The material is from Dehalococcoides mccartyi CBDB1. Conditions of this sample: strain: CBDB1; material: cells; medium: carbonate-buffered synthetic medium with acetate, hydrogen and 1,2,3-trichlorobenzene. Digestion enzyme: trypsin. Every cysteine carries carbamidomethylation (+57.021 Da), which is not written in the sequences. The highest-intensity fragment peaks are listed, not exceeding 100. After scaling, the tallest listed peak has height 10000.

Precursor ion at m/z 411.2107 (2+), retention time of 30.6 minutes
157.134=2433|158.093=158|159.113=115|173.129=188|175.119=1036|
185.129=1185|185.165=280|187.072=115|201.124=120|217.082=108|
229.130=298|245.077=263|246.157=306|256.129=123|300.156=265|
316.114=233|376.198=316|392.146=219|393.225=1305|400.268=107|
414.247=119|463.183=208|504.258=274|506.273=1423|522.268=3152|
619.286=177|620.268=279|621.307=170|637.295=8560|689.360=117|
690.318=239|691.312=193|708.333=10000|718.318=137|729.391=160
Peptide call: IADEFAR
Certainty: 0.99
Other contenders: none
PTMs: none
Chemical formula: C36H56N10O12
Monoisotopic mass: 820.4079 Da
Precursor error: -1.3 ppm
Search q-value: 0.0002
From protein: Tubulin-like protein CetZ (cetZ, A0A916NUN7)
Protein positions: 15-21
Neutral mass: 820.407 Da
Order not fixed by the main ion series: none
Peaks accounted for: 708.333 = y6+, 637.295 = y5+, 522.268 = y4+, 157.134 = a2+, 393.225 = y3+, 185.129 = b2+, 175.119 = y1+, 376.198 = y3-NH3+, 246.157 = y2+, 229.130 = y2-NH3+, 620.268 = y5-NH3+, 504.258 = y4-H2O+, 300.156 = b3+, 245.077 = internal DE, 690.318 = y6-H2O+, 316.114 = internal ADE, 392.146 = internal DEF, 463.183 = internal ADEF, 691.312 = y6-NH3+, 619.286 = y5-H2O+, 158.093 = y1-NH3+, 187.072 = internal AD, 217.082 = internal DE-CO